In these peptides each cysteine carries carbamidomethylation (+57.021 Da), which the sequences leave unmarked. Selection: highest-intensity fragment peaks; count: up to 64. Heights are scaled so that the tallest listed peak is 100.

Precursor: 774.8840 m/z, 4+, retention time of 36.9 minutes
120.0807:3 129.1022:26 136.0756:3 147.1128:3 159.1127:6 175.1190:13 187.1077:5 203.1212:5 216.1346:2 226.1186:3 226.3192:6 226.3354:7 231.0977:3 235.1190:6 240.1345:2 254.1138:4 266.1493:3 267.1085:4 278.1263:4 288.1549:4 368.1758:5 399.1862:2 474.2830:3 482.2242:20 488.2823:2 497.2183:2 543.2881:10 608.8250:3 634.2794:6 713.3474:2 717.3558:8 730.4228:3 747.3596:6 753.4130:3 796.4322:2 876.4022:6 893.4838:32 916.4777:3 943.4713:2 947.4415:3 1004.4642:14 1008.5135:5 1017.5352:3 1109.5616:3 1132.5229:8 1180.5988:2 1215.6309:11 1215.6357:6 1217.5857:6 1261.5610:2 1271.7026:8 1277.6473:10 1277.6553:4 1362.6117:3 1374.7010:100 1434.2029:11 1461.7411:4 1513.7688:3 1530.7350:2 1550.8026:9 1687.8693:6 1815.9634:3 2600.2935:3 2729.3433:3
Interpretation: MVHETSYSAQFKGEASKPTTADNKVVDR
Reliability: good
Alternatives: -
Elemental formula: C132H210N38O46S
Theoretical neutral mass: 3095.4982 Da
Precursor error: +2.8 ppm
Matched intensity: 17%
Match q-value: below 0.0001
Protein: Microtubule-associated protein 6 (Map6, Q63560)
Species: Rattus norvegicus
Residues the ladder does not order: M1-V2, T5-F11, G13-K17, P18-T19, A21-D22, N23-K24, V25-D27
Peaks accounted for: 175.12 (y1); 1215.63 (y11); 717.36 (y26(4+)); 1687.87 (y16); 203.12 (a2); 368.18 (b3); 730.42 (y6); 136.08 (Y immonium); 916.48 (y8); 2600.29 (y24); 1017.54 (y9); 120.08 (F immonium); 1815.96 (y17); 2729.34 (y25); 488.28 (y4); 497.22 (b4)

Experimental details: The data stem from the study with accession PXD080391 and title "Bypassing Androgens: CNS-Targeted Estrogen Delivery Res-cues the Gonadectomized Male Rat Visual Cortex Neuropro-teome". In terms of species, the sample is from Rattus norvegicus. Experimental condition: strain: Brown Norway; material: visual cortex; treatment: orchiectomy. Enzyme: trypsin. Acquisition instrument: Orbitrap Exploris 480.